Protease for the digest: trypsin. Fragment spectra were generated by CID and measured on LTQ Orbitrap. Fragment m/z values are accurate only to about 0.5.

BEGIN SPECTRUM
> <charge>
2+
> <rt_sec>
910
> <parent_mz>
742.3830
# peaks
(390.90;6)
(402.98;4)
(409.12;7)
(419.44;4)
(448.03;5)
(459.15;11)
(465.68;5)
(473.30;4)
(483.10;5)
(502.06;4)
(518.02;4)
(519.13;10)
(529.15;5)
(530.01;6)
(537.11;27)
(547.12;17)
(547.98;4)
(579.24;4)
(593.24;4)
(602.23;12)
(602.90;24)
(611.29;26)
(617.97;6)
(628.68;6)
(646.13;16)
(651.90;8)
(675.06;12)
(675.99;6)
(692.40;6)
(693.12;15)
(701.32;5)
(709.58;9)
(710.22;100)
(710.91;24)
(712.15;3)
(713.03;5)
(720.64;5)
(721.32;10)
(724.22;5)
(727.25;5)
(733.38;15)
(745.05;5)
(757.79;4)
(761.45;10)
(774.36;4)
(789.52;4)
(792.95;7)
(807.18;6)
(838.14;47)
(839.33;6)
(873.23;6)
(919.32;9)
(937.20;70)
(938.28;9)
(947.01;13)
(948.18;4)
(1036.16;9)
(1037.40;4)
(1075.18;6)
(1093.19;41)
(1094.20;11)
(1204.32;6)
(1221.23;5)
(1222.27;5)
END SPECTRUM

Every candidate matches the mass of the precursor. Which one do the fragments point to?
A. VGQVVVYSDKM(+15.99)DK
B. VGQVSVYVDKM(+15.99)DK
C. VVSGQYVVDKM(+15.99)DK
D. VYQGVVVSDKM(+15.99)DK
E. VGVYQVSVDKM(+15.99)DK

Answer: D

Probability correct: 0.99
Peak identities:
* 409.12 = y3
* 448.03 = b4
* 519.13 = a5 or y4-H2O
* 530.01 = b5-NH3
* 537.11 = y4
* 547.12 = b5
* 547.98 = b5 13C
* 602.23 = y11-H2O++
* 611.29 = y11++
* 646.13 = b6
* 651.90 = y5
* 693.12 = y12++
* 727.25 = b7-H2O
* 733.38 = prec-H2O++
* 745.05 = b7
* 838.14 = y7
* 839.33 = y7 13C
* 919.32 = a9 or y8-H2O
* 937.20 = y8
* 938.28 = y8 13C
* 947.01 = b9
* 948.18 = b9 13C
* 1036.16 = y9
* 1093.19 = y10
* 1094.20 = y10 13C
* 1221.23 = y11